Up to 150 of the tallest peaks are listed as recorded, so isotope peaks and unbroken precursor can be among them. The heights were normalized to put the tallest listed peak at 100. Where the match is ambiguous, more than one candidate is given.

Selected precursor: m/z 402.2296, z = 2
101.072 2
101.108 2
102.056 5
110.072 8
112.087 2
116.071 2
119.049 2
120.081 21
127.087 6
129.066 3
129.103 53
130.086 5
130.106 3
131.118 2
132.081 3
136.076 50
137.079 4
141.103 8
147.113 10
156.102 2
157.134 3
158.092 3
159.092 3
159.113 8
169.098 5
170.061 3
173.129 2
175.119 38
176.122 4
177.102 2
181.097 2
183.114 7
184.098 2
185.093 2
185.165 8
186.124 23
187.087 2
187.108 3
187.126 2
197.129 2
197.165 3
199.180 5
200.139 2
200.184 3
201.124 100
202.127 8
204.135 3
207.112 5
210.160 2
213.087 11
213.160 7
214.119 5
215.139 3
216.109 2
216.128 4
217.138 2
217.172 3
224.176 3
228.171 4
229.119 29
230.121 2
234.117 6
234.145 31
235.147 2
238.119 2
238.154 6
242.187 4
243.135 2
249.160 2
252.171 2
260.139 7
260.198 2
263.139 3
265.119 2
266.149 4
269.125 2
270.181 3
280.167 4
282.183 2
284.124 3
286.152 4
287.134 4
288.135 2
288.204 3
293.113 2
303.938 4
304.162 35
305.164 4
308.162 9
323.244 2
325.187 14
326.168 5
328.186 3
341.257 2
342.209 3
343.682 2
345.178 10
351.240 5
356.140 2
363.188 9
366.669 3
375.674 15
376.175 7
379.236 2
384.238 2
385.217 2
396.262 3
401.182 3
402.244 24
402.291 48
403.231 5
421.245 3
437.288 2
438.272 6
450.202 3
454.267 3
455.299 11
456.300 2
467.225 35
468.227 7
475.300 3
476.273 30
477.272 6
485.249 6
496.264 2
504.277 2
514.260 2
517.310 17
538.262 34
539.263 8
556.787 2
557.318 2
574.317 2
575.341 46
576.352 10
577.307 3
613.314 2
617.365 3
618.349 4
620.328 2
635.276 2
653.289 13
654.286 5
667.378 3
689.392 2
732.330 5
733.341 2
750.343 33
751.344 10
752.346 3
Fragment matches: 147.113 y1, 234.145 y2, 363.188 y3, 476.273 y4, 575.341 y5, 229.119 b2, 328.186 b3, 129.103 y1-H2O, 130.086 y1-NH3, 345.178 y3-H2O, 201.124 a2, 101.108 immonium K, 102.056 immonium E, 130.106 y1-H2O isotope, 202.127 a2 isotope, 230.121 b2 isotope, 235.147 y2 isotope, 477.272 y4 isotope
Candidate: DLVLESK, 95%
Monoisotopic mass: 802.4436 Da; Precursor error: +1.3 ppm; Intensity explained: 30%; Backbone bonds with an ion: 5 of 6; Source protein: Protein phosphatase 1 regulatory subunit 12C (Ppp1r12c, Q3UMT1); Neutral mass: 802.445 Da
Probable co-eluting peptide: NVKLPDAYER/3 at m/z 402.22, with 175.119 y1, 214.119 b2, 304.162 y2, 455.299 b4, 467.225 y3, 538.262 y4, 653.289 y5, 667.378 b6, 750.343 y6

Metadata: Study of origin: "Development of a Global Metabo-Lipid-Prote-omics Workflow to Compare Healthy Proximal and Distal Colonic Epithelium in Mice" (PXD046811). Taxonomy: Mus musculus. Experimental condition: genotype: wild type; health: healthy. Proteolysis was carried out with trypsin. The mass spectrometer used was Q Exactive HF-X, with HCD as the fragmentation method.